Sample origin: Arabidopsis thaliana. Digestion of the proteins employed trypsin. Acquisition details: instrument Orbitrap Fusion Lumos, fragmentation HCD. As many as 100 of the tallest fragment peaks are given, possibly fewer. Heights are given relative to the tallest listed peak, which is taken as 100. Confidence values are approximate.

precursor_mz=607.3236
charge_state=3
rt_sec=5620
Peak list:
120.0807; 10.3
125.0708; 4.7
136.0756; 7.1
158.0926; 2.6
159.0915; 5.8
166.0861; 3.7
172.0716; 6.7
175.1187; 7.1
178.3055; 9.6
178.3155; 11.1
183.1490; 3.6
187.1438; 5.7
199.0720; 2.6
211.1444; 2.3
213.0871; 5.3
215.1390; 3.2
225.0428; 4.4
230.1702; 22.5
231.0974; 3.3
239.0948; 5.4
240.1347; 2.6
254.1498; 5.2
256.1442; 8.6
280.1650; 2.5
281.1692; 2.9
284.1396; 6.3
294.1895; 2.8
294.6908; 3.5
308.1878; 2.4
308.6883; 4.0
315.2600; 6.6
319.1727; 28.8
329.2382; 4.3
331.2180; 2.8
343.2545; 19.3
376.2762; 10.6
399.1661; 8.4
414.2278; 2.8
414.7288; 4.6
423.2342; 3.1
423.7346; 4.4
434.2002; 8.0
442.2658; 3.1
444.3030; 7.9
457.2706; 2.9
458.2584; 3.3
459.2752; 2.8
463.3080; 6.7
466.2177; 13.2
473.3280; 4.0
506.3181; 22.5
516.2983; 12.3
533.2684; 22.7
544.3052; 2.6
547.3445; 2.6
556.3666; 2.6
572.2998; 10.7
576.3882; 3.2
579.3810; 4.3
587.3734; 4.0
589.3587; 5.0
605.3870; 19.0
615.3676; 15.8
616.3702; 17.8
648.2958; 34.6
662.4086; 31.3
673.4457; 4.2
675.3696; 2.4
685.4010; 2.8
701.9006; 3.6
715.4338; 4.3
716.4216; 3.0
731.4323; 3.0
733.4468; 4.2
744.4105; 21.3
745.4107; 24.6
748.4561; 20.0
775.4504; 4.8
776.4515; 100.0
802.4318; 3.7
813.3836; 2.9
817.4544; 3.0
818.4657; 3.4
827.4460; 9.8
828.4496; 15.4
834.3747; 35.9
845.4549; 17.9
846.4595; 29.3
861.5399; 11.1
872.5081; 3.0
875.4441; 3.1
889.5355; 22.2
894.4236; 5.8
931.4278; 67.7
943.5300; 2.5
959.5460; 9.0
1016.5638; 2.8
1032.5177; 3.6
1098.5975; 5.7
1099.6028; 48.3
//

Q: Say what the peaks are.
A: y1 +R = 175.1187, y3 +SG = 319.1727, y4 +D = 434.2002, y5 +V = 533.2684, y6 +D = 648.2958, y7 +W = 834.3747, y8 +P = 931.4278, y8(2+) = 466.2177, b1 +(tmt)-I = 343.2545, b2 +Y = 506.3181, b3 +V = 605.3870, b4 +G = 662.4086, b5 +N = 776.4515, b6 +L = 889.5355, y1-17 = 158.0926, b3-18 = 587.3734, b6-17 = 872.5081, a1 = 315.2600, a5 = 748.4561, a6 = 861.5399, internal GN = 172.0716, internal LP-28 = 183.1490, internal LP = 211.1444, internal PW-28 = 256.1442, internal PW = 284.1396, internal PWD = 399.1661, Y immonium = 136.0756, W immonium = 159.0915, whole tag = 230.1702

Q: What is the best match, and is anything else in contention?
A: (tmt)-IYVGNLPWDVDSGR
Assignment confidence: 99%

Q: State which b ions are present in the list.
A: b1, b2, b3, b4, b5 and b6.

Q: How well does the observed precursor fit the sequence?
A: The theoretical value, m/z 607.3229, yields a relative error of +1.2 ppm.

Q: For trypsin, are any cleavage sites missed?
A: No missed sites.